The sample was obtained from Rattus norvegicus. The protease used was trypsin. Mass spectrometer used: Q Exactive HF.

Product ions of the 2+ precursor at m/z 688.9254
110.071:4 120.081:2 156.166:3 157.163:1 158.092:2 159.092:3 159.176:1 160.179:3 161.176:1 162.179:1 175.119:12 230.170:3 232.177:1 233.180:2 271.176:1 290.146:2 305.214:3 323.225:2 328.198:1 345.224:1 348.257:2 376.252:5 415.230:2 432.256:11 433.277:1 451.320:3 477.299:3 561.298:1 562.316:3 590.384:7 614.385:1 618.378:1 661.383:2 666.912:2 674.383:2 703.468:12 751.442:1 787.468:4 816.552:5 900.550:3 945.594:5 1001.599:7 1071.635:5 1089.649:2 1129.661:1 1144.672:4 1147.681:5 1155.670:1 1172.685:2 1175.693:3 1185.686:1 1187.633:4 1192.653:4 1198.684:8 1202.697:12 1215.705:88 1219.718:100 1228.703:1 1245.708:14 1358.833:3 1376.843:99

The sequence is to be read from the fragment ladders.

Precursor neutral mass is 1375.836 Da (m/z 688.9254, charge state 2+).

y-ion series, C-terminus onward, starting at 19.018 (water plus a proton):
y1 175.119: +156.101 = R
y3 345.224: +170.105 = perhaps A + V, or G + L/I (order unknown)
y4 432.256: +87.032 = S
y5 561.298: +129.042 = E
y6 674.383: +113.085 = L/I
y7 787.468: +113.085 = L/I
y8 900.550: +113.082 = L/I
y9 1001.599: +101.049 = T
Subtracting the last y ion from MH+: 375.24 = A with the terminal +304.21

b ladder, starting at 1.007 for a proton, read from the N-terminus:
b1 376.252: +375.245 = A with the terminal +304.21
b2 477.299: +101.047 = T
b3 590.384: +113.085 = L/I
b4 703.468: +113.084 = L/I
b5 816.552: +113.084 = L/I
b6 945.594: +129.042 = E
b8 1089.649: +144.055 = perhaps G + S (order unknown)
Difference between MH+ less water and the last b ion: 269.18 = perhaps L/I + R (order unknown)

Given the precursor mass, the b ion at 1089.649 and the y ion at 345.224 break bonds that are 57.02 apart: G
Given the precursor mass, the b ion at 1089.649 and the y ion at 175.119 break bonds that are 113.08 apart: L/I

The peptide in the match is [+304.2071]-ATLLLESGIR, at 1375.836 Da by calculation. The masses do not tell L from I, so that choice is not read from the ladders.

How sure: 99%
Annotation: 158.092 is y_1-NH3, 175.119 is y_1, 271.176 is y_2-NH3, 305.214 is whole tag, 328.198 is y_3-NH3, 345.224 is y_3, 348.257 is a_1, 376.252 is b_1, 415.230 is y_4-NH3, 432.256 is y_4, 477.299 is b_2, 561.298 is y_5, 590.384 is b_3, 674.383 is y_6, 703.468 is b_4, 787.468 is y_7, 816.552 is b_5, 900.550 is y_8, 945.594 is b_6, 1001.599 is y_9, 1071.635 is b_8-H2O, 1089.649 is b_8, 1376.843 is precursor